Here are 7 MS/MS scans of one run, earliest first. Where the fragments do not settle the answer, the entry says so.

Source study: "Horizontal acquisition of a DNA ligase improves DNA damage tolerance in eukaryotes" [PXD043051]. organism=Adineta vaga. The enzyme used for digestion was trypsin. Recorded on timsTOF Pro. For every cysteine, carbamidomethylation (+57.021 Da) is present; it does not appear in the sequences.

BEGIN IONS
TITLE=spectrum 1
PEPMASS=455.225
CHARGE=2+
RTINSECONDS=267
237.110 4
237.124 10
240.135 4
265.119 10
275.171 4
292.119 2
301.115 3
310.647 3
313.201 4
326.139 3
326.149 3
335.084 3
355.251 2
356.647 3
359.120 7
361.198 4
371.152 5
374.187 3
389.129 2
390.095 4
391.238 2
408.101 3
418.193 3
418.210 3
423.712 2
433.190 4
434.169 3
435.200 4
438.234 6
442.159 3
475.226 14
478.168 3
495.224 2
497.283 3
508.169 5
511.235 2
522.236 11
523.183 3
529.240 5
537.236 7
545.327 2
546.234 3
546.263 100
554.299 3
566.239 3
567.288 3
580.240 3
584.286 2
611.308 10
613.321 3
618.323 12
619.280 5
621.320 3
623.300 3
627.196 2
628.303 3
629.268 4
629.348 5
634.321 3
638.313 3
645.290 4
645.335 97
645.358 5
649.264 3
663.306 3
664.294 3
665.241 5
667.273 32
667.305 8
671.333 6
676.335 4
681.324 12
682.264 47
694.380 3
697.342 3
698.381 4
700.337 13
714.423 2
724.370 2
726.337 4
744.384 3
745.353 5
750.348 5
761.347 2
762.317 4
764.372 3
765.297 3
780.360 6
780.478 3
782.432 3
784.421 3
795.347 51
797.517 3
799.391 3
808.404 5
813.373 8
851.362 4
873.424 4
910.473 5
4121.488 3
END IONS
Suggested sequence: TYVAGGGER, probability 90%
Matched intensity: 34%
Bond coverage: 5 of 8
Peaks accounted for:
237.124  a2
265.119  b2
301.115  int(GGGE)
418.210  y4
475.226  y5
529.240  y6-NH3
546.263  y6
628.303  y7-NH3
645.335  y7
808.404  y8

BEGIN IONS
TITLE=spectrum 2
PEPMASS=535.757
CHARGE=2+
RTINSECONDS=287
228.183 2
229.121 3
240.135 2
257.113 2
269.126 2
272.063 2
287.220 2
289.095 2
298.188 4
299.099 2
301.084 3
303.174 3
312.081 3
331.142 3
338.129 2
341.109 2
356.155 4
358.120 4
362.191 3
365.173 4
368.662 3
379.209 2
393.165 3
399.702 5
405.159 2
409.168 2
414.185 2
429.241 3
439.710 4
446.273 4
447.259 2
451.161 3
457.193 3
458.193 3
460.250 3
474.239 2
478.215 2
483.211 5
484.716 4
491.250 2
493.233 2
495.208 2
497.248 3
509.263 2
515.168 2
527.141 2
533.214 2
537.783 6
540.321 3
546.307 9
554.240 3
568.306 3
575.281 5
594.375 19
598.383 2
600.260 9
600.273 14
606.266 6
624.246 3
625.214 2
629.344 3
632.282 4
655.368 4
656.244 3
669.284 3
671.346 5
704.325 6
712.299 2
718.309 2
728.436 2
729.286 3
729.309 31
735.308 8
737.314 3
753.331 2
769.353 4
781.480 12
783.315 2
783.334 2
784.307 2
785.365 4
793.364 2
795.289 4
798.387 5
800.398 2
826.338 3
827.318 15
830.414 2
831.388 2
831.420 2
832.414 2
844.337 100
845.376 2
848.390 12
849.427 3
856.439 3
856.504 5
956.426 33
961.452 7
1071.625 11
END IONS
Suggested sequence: LIDECHQR, probability 50%
Peaks accounted for:
303.174  y2
356.155  y5-H2O^2
600.273  y4
729.309  y5
826.338  y6-H2O
827.318  y6-NH3
844.337  y6

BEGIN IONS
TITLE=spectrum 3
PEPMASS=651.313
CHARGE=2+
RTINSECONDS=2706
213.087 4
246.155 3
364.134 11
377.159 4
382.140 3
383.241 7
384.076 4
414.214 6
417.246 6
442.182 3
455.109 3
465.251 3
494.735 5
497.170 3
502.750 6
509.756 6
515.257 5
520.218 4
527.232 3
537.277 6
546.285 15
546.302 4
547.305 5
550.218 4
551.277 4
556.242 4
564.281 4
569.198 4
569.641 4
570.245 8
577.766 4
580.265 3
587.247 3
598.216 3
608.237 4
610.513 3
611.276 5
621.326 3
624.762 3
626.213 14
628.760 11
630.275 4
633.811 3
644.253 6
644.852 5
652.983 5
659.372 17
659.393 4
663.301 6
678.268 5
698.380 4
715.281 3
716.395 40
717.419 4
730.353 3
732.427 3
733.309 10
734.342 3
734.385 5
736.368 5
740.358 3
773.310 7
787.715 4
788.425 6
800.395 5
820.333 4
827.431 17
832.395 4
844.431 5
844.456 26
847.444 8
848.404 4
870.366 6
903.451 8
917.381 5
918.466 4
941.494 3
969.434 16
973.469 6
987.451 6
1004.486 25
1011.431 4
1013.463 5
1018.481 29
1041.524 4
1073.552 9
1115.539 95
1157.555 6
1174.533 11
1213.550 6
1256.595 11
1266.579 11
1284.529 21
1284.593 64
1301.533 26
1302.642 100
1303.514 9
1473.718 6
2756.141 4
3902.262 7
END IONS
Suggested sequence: WPDDELYHVK, probability 99%
Matched intensity: 17%
Bond coverage: 7 of 9
Peaks accounted for:
383.241  y3
509.756  y8^2
546.302  y4
659.393  y5
788.425  y6
903.451  y7
1018.481  y8
1115.539  y9

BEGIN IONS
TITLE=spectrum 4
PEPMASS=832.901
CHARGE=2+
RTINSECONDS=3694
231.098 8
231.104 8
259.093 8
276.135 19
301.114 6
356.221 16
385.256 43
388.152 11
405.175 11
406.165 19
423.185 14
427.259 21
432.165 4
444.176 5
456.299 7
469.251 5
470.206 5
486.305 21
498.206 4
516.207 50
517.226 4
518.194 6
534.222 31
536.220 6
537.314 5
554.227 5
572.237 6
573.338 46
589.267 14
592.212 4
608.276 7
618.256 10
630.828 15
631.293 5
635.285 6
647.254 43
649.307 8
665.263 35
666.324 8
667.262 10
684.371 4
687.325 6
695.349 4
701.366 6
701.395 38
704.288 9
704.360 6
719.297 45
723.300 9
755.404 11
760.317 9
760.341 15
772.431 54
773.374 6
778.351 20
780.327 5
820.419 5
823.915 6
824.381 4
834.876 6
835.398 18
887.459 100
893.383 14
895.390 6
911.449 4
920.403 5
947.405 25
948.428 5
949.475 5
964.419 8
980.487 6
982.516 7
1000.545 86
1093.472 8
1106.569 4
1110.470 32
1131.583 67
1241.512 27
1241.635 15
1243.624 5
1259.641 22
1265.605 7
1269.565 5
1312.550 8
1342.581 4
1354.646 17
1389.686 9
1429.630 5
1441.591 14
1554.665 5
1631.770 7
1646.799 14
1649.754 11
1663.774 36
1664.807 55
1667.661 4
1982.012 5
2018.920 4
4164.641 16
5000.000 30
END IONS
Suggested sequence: EEFQMLDAQSTPLR, probability 99%
Matched intensity: 56%
Bond coverage: 10 of 13
Peaks accounted for:
231.098  a2
259.093  b2
276.135  int(FQ)
385.256  y3
388.152  b3-H2O
405.175  int(EFQ)
406.165  b3
486.305  y4
516.207  b4-H2O
534.222  b4
536.220  int(EFQM)
573.338  y5
647.254  b5-H2O
665.263  b5
684.371  y6-NH3
695.349  y12-NH3^2
701.395  y6
755.404  y7-NH3
760.341  b6-H2O
772.431  y7
778.351  b6
824.381  p-NH3^2
887.459  y8
893.383  b7
964.419  b8
1000.545  y9
1131.583  y10
1241.635  y11-H2O
1259.641  y11
1389.686  y12-NH3
1664.807  p

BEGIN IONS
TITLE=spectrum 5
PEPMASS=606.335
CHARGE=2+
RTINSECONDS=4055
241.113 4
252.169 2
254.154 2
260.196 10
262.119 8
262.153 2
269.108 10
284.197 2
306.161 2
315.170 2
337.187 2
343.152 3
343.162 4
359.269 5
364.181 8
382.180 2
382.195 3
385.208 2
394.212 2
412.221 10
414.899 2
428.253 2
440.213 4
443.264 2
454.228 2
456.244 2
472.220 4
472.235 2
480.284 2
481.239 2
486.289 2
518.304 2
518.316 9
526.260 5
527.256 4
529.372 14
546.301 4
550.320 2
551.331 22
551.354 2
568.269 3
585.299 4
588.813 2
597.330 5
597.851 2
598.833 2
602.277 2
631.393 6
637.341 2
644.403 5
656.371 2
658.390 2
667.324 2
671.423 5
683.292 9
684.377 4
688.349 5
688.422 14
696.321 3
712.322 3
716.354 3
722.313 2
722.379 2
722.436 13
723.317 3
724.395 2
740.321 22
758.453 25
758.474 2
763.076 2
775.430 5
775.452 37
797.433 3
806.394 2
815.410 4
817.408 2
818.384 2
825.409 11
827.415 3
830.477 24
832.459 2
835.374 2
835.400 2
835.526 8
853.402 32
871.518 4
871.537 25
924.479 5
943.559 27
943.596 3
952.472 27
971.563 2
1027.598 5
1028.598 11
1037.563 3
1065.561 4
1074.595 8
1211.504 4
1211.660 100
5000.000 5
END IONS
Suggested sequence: HMLWDGLVLK, probability 99%
Matched intensity: 50%
Bond coverage: 9 of 9
Peaks accounted for:
241.113  a2
260.196  y2
269.108  b2
359.269  y3
364.181  b3-H2O
382.195  b3
385.208  int(DGLV)
472.220  int(LWDG)
529.372  y5
568.269  b4
597.330  p-H2O^2
644.403  y6
683.292  b5
712.322  a6
722.313  b6-H2O
740.321  b6
825.409  a7
830.477  y7
835.400  b7-H2O
853.402  b7
924.479  a8
943.559  y8
952.472  b8
1037.563  a9
1065.561  b9
1074.595  y9
1211.660  p

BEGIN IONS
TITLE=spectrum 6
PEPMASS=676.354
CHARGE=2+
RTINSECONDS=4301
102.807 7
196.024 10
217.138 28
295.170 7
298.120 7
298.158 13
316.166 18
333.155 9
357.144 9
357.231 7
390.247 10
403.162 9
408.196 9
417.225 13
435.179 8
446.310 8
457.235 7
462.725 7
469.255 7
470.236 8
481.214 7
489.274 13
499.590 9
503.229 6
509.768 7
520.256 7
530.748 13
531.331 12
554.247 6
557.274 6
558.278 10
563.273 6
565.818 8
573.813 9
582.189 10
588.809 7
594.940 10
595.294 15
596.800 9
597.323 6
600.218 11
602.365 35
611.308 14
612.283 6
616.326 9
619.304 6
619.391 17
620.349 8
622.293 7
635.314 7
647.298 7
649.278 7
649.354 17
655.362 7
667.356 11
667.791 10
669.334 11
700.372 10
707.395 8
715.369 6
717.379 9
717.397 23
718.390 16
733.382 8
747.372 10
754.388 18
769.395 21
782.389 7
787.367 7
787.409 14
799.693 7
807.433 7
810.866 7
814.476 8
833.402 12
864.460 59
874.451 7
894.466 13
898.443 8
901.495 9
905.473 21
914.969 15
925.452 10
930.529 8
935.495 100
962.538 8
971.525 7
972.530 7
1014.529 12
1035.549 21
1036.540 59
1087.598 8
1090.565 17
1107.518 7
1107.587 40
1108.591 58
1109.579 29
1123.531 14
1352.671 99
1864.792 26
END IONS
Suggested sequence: MIATAFDLSLGGR, probability 98%
Matched intensity: 31%
Bond coverage: 7 of 12
Peaks accounted for:
217.138  a2
298.158  b3-H2O
316.166  b3
470.236  b5-H2O
489.274  y5
509.768  y10-H2O^2
602.365  y6
635.314  b6
667.356  p-H2O^2
700.372  y7-NH3
717.397  y7
864.460  y8
935.495  y9
1036.540  y10
1090.565  y11-NH3
1107.587  y11

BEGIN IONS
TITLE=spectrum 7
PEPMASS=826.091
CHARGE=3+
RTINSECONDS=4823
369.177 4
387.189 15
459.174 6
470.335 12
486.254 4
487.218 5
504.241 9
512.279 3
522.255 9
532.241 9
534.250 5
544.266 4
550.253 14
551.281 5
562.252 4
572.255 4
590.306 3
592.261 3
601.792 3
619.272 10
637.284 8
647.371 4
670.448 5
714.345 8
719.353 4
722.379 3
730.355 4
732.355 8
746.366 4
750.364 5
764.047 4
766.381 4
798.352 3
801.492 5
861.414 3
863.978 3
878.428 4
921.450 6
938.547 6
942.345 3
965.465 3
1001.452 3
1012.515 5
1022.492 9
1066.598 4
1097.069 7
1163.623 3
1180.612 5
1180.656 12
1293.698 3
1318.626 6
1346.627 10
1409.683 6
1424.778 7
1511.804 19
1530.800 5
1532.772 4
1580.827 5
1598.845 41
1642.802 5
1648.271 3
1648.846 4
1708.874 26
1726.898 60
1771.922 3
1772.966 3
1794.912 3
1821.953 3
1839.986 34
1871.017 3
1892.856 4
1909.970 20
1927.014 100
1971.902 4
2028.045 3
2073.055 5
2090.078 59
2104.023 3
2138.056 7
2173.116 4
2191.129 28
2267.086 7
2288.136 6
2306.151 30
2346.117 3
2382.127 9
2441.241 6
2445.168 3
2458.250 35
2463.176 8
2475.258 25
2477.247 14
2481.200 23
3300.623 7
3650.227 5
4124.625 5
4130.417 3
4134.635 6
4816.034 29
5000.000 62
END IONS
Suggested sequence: no confident match